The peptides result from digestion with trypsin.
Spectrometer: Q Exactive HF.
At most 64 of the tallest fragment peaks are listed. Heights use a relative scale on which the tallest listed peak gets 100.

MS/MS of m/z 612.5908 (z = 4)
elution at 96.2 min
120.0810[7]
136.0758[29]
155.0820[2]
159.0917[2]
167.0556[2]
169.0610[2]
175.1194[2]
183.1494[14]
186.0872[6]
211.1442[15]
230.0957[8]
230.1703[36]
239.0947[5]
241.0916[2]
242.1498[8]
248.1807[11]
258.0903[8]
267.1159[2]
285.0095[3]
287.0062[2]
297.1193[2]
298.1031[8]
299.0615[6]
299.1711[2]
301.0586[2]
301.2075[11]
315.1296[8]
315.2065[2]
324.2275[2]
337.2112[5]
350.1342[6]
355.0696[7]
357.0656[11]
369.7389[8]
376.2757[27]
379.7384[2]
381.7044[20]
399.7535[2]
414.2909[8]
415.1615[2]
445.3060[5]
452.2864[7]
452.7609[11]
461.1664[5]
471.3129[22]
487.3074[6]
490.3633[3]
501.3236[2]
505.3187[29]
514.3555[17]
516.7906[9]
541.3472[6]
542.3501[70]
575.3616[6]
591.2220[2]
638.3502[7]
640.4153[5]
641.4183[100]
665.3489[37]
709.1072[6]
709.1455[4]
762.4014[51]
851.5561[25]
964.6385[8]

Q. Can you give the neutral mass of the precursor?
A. From (m/z − 1.00728) × 4 we get 2446.334 Da.

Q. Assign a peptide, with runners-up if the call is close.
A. [TMT6plex]-AIGAVPLIQGEYMIPC[Carbamidomethyl]EK[TMT6plex] - 99%

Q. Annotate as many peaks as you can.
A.
b(5): 641.4183
b(4): 542.3501
y(4): 762.4014
y(3): 665.3489
cleaved tag: 230.1703
immonium Y: 136.0758
y(2): 505.3187
y(1): 376.2757
b(7): 851.5561
b(3): 471.3129
y(4)^2: 381.7044
a(4): 514.3555
internal PL: 211.1442
internal PL-28: 183.1494
b(1): 301.2075
internal QGE: 315.1296
internal PC[Carbamidomethyl]-28: 230.0957
b(2): 414.2909
b(8): 964.6385
internal IQ: 242.1498
internal PC[Carbamidomethyl]: 258.0903
internal PLIQGE: 638.3502
internal PLIQ: 452.2864
internal GEY: 350.1342
internal QG: 186.0872
y(2)-18: 487.3074
internal QGE-18: 297.1193
internal PLI: 324.2275
internal IQG: 299.1711

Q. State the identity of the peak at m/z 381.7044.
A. m/z 381.7044 is assigned as y(4)^2, that is, the last 4 residues (PCEK), charge 2+.

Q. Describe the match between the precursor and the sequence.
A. The expected m/z is 612.5915, making the error -1.2 ppm.

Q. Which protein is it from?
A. Cathepsin D (Ctsd, P18242), residues 312 to 329; it is shared, with other genes numbering 1.

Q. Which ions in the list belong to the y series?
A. y1, y2, y3 and y4.